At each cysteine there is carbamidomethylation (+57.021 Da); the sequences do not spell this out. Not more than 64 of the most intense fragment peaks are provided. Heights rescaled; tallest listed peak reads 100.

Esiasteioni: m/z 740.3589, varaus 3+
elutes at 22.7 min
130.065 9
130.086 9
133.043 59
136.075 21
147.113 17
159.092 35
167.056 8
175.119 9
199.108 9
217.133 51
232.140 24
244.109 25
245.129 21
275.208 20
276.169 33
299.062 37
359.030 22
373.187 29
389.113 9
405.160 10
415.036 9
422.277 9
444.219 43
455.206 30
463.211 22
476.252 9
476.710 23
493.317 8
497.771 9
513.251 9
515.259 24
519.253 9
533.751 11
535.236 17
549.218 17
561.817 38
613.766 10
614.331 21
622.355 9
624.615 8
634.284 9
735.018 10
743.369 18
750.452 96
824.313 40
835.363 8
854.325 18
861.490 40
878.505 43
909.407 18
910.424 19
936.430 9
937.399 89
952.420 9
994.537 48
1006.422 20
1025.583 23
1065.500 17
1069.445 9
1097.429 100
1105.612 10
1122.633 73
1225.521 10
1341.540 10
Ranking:
- GWGPHCEICPFQGTVAFKK	confident, 99%
Molecular formula: C101H147N27O26S2 | Theoretical neutral mass: 2218.0452 Da | Bonds covered: 12 of 18 | Organism: Homo sapiens | Measured neutral mass: 2218.055 Da | Order not shown by the fragments: G1-W2, G3-H5, C6-E7, G13-V15
Peaks accounted for: 147.11 is y1 | 275.21 is y2 | 422.28 is y3 | 493.32 is y4 | 750.45 is y7 | 878.51 is y8 | 1025.58 is y9 | 1122.63 is y10 | 561.82 is y10^2 | 244.11 is b2 | 535.24 is b5 | 824.31 is b7 | 937.40 is b8 | 1097.43 is b9 | 549.22 is b9^2 | 1341.54 is b11 | 130.09 is y1-NH3 | 861.49 is y8-NH3 | 1105.61 is y10-NH3 | 909.41 is a8 | 217.13 is internal PF-CO | 245.13 is internal PF | 276.17 is internal FK | 373.19 is internal PFQ | 405.16 is internal CPF | 133.04 is Imm-C(cam) | 159.09 is Imm-W

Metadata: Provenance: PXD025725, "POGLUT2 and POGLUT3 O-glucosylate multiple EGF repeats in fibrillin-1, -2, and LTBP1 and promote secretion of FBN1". The analysed material came from Homo sapiens. Sample conditions: strain: HEK293T; material: recombinant protein purified from conditioned medium; genotype: wild type; protein: FBN1 C-terminal fragment. Digested with trypsin. Which instrument and fragmentation? Q Exactive and HCD.